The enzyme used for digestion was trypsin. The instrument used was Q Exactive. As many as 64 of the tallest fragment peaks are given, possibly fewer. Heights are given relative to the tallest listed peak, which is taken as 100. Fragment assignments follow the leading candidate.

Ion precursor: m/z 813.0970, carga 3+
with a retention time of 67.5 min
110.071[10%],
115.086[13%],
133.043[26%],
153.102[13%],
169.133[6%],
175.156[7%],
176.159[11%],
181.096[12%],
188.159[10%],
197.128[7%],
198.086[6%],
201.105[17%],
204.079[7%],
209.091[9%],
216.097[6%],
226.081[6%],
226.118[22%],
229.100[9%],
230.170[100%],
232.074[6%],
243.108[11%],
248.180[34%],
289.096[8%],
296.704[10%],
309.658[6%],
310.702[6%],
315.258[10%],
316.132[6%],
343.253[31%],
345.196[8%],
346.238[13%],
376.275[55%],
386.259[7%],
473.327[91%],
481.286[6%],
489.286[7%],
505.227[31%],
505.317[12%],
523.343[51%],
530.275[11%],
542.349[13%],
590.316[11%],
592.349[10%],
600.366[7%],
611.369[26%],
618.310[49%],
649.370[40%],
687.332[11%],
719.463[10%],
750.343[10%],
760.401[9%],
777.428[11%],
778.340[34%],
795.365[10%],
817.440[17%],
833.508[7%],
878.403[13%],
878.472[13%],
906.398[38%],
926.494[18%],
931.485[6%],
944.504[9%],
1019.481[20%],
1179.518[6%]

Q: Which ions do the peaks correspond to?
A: 376.275 -> y1 +K[TMT6plex]; 505.317 -> y2 +E; 592.349 -> y3 +S; 649.370 -> y4 +G; 777.428 -> y5 +Q; 878.472 -> y6 +T; 343.253 -> b1 +[TMT6plex]-L; 817.440 -> b5; 931.485 -> b6 +N; 760.401 -> y5-NH3; 523.343 -> b3-H3PO4; 719.463 -> b5-H3PO4; 833.508 -> b6-H3PO4; 315.258 -> a1; 230.170 -> whole tag

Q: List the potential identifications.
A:
- [TMT6plex]-LPT[Phospho]PVNQATLSQTQGSEK[TMT6plex] - 99%